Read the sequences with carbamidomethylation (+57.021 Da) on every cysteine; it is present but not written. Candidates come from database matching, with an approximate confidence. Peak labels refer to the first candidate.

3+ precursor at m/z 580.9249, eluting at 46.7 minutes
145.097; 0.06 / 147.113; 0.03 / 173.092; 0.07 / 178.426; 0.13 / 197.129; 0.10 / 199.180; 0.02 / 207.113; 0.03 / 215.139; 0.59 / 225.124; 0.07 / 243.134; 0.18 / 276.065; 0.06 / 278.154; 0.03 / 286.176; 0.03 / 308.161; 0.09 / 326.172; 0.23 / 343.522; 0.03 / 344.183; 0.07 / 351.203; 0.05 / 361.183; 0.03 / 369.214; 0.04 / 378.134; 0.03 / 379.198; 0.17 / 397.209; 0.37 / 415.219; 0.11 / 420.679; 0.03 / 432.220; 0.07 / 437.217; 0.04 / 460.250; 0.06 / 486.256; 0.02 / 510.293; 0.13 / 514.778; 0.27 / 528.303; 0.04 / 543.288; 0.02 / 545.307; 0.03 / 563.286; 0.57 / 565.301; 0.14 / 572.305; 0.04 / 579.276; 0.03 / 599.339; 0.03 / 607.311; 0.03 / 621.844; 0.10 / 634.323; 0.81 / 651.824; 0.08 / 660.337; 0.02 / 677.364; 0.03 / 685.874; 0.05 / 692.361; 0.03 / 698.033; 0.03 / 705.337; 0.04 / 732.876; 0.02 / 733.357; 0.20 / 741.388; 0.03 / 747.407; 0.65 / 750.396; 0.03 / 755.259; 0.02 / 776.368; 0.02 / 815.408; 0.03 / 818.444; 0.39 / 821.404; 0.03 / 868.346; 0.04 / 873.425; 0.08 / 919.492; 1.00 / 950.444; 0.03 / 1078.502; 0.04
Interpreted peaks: {"361.183": "y3", "432.220": "y4", "545.307": "y5", "705.337": "y6", "776.368": "y7", "873.425": "y8", "437.217": "y8++", "651.824": "y11++", "733.357": "y12++", "276.065": "b2", "755.259": "b5", "378.134": "b5++", "868.346": "b6"}
Proposed sequence: DCYCRIPACIAGER
ID confidence: confident
Chemical formula: C70H113N23O23S3
Share of listed intensity explained: 9%
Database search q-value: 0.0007
Species: Homo sapiens
Observed mass: 1739.753 Da
Residues whose order the peaks leave open: D1-C2, C4-R5, G12-R14

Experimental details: Sample species: Homo sapiens. Sample conditions: material: synovial fluid, immunoprecipitated; clinical group: rheumatoid arthritis. The enzyme used for digestion was trypsin. MS instrument: Orbitrap Fusion Lumos | fragmentation: HCD.